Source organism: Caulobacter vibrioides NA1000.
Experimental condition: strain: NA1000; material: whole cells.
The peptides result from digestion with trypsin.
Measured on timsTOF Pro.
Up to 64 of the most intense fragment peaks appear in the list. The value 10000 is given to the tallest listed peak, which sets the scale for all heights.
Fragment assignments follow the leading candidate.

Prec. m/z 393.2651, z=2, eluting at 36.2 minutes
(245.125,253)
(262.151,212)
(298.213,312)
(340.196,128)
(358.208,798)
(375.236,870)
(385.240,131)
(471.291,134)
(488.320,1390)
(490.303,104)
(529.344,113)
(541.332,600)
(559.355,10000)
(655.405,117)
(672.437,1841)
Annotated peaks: 262.151 y2, 375.236 y3, 488.320 y4, 559.355 y5, 672.437 y6, 298.213 b3, 245.125 y2-NH3, 358.208 y3-NH3, 471.291 y4-NH3
Candidate peptides:
1) LIALLSR, 0.50
2) LIAILSR, 0.50
The I/L forms fit the peaks equally well.
Precursor neutral mass: 784.516 Da